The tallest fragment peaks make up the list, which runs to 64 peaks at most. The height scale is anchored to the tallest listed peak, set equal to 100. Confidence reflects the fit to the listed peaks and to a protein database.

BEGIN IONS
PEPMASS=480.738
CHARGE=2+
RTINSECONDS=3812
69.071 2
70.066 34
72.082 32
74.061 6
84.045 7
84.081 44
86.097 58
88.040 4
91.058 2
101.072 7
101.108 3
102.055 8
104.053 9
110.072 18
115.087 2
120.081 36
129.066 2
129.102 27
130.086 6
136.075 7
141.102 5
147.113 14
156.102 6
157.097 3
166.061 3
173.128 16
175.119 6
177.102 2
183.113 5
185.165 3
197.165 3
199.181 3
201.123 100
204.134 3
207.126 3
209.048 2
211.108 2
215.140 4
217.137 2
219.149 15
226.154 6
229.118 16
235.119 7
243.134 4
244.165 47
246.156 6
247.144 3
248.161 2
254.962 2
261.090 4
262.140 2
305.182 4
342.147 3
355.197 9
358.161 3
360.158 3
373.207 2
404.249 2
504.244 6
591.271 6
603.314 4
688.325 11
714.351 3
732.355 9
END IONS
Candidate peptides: {"DIEVMEPK": 0.99}
Calculated monoisotopic mass: 959.4634 Da; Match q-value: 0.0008; Precursor neutral mass: 959.461 Da; Order taken from the database: D1-I2
Fragment assignments: 147.113 -> y1, 244.165 -> y2, 373.207 -> y3, 504.244 -> y4, 603.314 -> y5, 732.355 -> y6, 229.118 -> b2, 358.161 -> b3, 129.102 -> y1-18, 130.086 -> y1-17, 226.154 -> y2-18, 355.197 -> y3-18, 714.351 -> y6-18, 211.108 -> b2-18, 88.040 -> a1, 201.123 -> a2, 215.140 -> internal IE-28, 243.134 -> internal IE, 261.090 -> internal ME, 342.147 -> internal EVM-18, 360.158 -> internal EVM, 70.066 -> P immonium, 72.082 -> V immonium, 84.045 -> E-18 immonium, 84.081 -> K-17 immonium, 86.097 -> L/I immonium, 101.108 -> K immonium, 102.055 -> E immonium, 104.053 -> M immonium

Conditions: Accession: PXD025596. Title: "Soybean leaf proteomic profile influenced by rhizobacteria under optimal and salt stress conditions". This one is from Glycine max. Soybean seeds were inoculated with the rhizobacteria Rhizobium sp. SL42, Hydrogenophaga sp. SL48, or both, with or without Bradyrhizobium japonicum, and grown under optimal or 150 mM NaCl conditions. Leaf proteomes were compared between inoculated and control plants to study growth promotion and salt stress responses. Sample conditions: material: leaf; setting: growth chamber, vermiculite; time: 28 days after planting. The digest was prepared with trypsin. Run on Q Exactive HF.